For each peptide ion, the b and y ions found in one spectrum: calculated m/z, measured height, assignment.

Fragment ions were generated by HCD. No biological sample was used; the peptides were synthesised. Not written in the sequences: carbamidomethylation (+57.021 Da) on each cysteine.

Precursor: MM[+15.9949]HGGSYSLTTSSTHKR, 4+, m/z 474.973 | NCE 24
• 175.119 (3) y1
• 303.214 (1) y2
• 306.498 (4) y8^3+
• 309.112 (2) b6^2+
• 344.193 (5) y9^3+
• 358.196 (8) y6^2+
• 373.204 (2) y10^3+
• 390.644 (4) b7^2+
• 408.720 (26) y7^2+
• 427.558 (3) y11^3+
• 434.160 (9) b8^2+
• 440.273 (1) y3
• 456.569 (1) y12^3+
• 459.244 (100) y8^2+
• 475.576 (17) y13^3+
• 490.702 (3) b9^2+
• 515.786 (40) y9^2+
• 530.185 (3) b5
• 532.226 (1) b15^3+
• 540.269 (2) y15^3+
• 559.302 (58) y10^2+
• 589.281 (10) y16^3+
• 617.217 (8) b6
• 628.353 (3) y5
• 640.833 (7) y11^2+
• 715.385 (6) y6
• 780.280 (6) b7
• 816.432 (3) y7
• 867.312 (10) b8
• 917.480 (2) y8

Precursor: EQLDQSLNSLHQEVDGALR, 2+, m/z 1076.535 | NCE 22
• 175.119 (25) y1
• 416.262 (88) y4
• 531.289 (38) y5
• 630.357 (12) y6
• 759.400 (25) y7
• 833.929 (100) y15^2+
• 887.458 (38) y8
• 891.442 (25) y16^2+
• 947.984 (38) y17^2+
• 1012.014 (38) y18^2+
• 1024.517 (75) y9
• 1265.612 (25) b11
• 1338.676 (50) y12
• 1538.792 (12) y14
• 1736.809 (75) b15

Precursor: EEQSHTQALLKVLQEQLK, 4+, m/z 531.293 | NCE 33
• 147.113 (38) y1
• 259.092 (3) b2
• 260.197 (23) y2
• 379.724 (2) y6^2+
• 388.255 (14) y3
• 429.258 (2) y7^2+
• 493.306 (47) y8^2+
• 517.298 (31) y4
• 549.848 (47) y9^2+
• 579.340 (51) y15^3+
• 606.390 (28) y10^2+
• 622.027 (6) y16^3+
• 641.908 (47) y11^2+
• 645.357 (47) y5
• 665.041 (5) y17^3+
• 705.938 (11) y12^2+
• 712.290 (2) b6
• 756.461 (42) y13^2+
• 758.441 (100) y6
• 824.991 (6) y14^2+
• 857.509 (91) y7
• 868.507 (2) y15^2+
• 985.604 (30) y8
• 1098.688 (10) y9

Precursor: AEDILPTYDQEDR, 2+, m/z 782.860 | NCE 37
• 175.119 (24) y1
• 201.087 (25) b2
• 290.146 (6) y2
• 316.114 (86) b3
• 413.172 (3) y6^2+
• 429.198 (13) b4
• 512.223 (4) y8^2+
• 547.247 (29) y4
• 662.274 (6) y5
• 825.337 (8) y6
• 926.385 (7) y7
• 1023.438 (100) y8
• 1136.522 (15) y9
• 1249.606 (2) y10
• 1364.633 (3) y11